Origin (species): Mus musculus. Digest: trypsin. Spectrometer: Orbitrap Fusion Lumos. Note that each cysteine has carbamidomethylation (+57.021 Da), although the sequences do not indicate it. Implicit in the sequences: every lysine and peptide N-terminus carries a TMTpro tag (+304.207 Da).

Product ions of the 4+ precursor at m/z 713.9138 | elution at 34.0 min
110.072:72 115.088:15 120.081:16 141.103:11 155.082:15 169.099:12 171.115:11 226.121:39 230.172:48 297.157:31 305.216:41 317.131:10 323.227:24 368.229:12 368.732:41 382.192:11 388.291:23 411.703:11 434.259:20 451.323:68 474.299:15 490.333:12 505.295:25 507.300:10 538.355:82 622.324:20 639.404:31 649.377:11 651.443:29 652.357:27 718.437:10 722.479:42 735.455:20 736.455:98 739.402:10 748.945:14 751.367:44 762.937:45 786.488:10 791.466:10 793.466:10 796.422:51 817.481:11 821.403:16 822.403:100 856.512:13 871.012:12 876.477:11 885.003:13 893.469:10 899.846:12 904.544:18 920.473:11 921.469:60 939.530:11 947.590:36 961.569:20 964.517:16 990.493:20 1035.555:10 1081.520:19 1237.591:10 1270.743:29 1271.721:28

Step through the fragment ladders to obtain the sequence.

Since the precursor at m/z 713.9138 has charge 4+, its neutral mass is 2851.626 Da.

The y ions, taken from the C-terminus, build up from water plus a proton (19.018):
y1 451.323: +432.305 = K(+304.21)
y2 538.355: +87.032 = S
y3 651.443: +113.088 = L/I
y4 722.479: +71.036 = A
y6 947.590: +225.111 = a mass that would fit P + Q
Delta mass, final y ion to intact peptide (MH+): 1905.04 = a stretch of undetermined residues

We read the b series from the N-terminus, starting from a proton (1.007):
b1 434.259: +433.252 = E with the terminal +304.21
b2 505.295: +71.036 = A
b3 652.357: +147.062 = F
b4 739.402: +87.045 = S
b5 796.422: +57.020 = G
b6 893.469: +97.047 = P
b7 964.517: +71.048 = A
b8 1035.555: +71.038 = A

Given the precursor mass, the b ion at 1035.555 and the y ion at 947.590 break bonds that are 870.50 apart: a stretch of undetermined residues

Result: EAFSGPAA{870.50}{225.111}ALSK, incomplete where a mass is shown. I and L are not distinguished.

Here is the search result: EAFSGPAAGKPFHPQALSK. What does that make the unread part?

870.50: GK(tmtpro)PFH, 870.504 by calculation
225.111: PQ, 225.111 by calculation
Total: 2851.617 Da calculated, 2851.626 Da from the precursor.

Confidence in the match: very high
Peaks accounted for: immonium H = 110.07, immonium F = 120.08, internal-GPA = 226.12, internal-PQA = 297.16, tag ion = 305.22, internal-PFH = 382.19, b1 = 434.26, y1 = 451.32, y6++ = 474.30, b2 = 505.30, y2 = 538.36, y3 = 651.44, b3 = 652.36, y4 = 722.48, b4 = 739.40, b10++ = 762.94, b5 = 796.42, b12-NH3++ = 876.48, b12++ = 885.00, b6 = 893.47, y6 = 947.59, b7 = 964.52, b8 = 1035.56